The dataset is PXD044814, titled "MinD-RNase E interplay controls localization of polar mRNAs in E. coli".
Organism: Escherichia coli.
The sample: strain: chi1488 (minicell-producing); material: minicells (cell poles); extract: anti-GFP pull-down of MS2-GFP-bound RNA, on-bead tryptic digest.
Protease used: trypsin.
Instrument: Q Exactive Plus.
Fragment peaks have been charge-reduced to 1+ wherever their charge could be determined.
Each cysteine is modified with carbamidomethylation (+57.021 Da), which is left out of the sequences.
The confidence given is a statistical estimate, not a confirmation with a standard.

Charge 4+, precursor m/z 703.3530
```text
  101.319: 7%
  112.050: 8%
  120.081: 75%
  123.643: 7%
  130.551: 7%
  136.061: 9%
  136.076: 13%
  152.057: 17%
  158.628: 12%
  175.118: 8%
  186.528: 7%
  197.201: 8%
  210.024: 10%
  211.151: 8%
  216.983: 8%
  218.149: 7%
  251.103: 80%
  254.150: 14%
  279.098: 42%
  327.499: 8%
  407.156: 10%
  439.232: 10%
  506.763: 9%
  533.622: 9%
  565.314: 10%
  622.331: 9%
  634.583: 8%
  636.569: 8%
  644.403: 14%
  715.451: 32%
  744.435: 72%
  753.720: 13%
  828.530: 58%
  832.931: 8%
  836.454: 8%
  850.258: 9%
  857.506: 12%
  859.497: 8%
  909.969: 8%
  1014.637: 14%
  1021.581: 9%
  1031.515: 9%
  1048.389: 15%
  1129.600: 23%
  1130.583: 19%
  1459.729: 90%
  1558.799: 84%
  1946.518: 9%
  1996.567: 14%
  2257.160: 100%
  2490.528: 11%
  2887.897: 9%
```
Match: DYAGFPVGGQFLVSENPDVVNHHLAK
Assignment confidence: probable
Mods: none
Molecular formula: C128H188N34O38
Precursor mass error: +0.2 ppm
Intensity explained: 54%
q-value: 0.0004
Protein match: Malate:quinone oxidoreductase (mqo, Q8XE45)
Taxon: Escherichia coli
Neutral mass: 2809.383 Da
Residues whose order the peaks leave open: D1-Y2, A3-G4, P6-Q10, S14-E15, P17-L24, A25-K26
Annotation: imm. F (120.081), imm. Y (136.076), y2 (218.149), a2 (251.103), PVG internal (254.150), b2 (279.098), b4 (407.156), PVGGQ internal (439.232), y10^2 (565.314), y11^2 (622.331), y15^2 (836.454), y16^2 (909.969), y10 (1129.600), y13 (1459.729), y14 (1558.799), y21 (2257.160)